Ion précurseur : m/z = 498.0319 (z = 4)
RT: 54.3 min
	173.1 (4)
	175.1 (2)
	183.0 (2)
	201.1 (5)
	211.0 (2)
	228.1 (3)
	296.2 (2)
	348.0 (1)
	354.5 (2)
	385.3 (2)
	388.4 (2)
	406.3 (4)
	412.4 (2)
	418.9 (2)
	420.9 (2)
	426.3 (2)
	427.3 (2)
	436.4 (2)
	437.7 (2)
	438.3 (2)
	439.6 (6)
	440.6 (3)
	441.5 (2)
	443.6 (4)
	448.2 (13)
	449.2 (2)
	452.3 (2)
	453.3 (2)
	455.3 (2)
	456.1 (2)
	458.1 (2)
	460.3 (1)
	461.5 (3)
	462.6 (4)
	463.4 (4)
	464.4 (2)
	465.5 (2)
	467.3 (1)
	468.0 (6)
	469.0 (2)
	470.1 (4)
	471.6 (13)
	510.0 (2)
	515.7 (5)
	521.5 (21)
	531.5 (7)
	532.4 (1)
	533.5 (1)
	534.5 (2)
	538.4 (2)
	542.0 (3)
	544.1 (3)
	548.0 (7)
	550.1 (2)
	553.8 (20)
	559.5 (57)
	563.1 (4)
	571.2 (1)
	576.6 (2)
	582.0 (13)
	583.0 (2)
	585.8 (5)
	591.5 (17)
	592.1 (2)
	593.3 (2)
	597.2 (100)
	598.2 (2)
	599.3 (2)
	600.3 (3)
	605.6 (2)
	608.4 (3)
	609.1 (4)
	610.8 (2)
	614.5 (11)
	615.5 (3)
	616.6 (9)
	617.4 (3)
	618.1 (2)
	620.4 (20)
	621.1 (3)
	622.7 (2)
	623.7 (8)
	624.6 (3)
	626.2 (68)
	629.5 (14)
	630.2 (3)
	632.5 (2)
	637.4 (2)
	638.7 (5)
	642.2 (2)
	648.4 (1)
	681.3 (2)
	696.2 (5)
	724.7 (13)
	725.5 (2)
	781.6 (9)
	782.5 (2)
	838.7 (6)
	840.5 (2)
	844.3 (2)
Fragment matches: {"y(1)": 175.1, "y(10)²⁺": 582.0, "y(13)²⁺": 724.7, "y(14)²⁺": 781.6, "y(14)³⁺": 521.5, "y(15)³⁺": 559.5, "y(16)³⁺": 597.2, "y(17)³⁺": 626.2, "b(2)": 201.1, "y(11)-H2O²⁺": 629.5, "a(2)": 173.1, "y(17)-H2O³⁺ or y(17)-NH3³⁺": 620.4}
Peptide call: LSLNNGS[Formyl]ITHLVIRPNGR
Probability: 80%
Other contenders: n/a
Neutral mass: 1988.098 Da

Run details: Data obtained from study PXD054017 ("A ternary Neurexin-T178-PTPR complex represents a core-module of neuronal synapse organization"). Species in the dataset: Mus musculus and Rattus norvegicus. Sample details: material: brain membrane fraction; treatment: affinity purification with anti-NRX1-3; method: Orbitrap Elite, CID top10. The protease here was trypsin. Fragmentation type: CID. The fragment scans are low resolution (about ±0.5 m/z).